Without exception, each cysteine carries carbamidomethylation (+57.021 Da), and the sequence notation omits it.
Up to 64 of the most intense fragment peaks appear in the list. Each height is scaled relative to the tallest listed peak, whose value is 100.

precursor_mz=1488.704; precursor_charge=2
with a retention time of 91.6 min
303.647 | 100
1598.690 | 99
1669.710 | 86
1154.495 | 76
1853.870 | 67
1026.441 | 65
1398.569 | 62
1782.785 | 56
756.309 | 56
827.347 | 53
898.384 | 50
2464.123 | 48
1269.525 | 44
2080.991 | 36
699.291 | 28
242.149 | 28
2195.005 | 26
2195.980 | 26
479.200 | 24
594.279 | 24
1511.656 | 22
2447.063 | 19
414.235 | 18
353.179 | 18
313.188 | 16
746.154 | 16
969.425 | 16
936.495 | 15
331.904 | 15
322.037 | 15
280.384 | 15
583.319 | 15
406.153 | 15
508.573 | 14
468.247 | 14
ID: GLAAAEPTANGGLALASIEDQGAAAGGYCGSR
Posterior probability: 99%
Mods: only the fixed ones | Formula: C123H198N38O46S | Share of listed intensity explained: 74% | Taxon: Homo sapiens
Peak identities: {"y4": 479.200, "y6 +GY": 699.291, "y7 +G": 756.309, "y8 +A": 827.347, "y9 +A": 898.384, "y10 +A": 969.425, "y11 +G": 1026.441, "y12 +Q": 1154.495, "y13 +D": 1269.525, "y14 +E": 1398.569, "y15 +I": 1511.656, "y16 +S": 1598.690, "y17 +A": 1669.710, "y18 +L": 1782.785, "y19 +A": 1853.870, "y22 +GGL": 2080.991, "y23 +N": 2195.005, "y26 +PTA": 2464.123, "b3 +GLA": 242.149, "b4 +A": 313.188}

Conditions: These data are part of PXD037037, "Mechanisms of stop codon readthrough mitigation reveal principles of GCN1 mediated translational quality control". Species listed for the study: Caenorhabditis elegans and Homo sapiens. The proteins were cleaved with trypsin. The peptide ions were fragmented by HCD; the mass spectrometer was Q Exactive HF.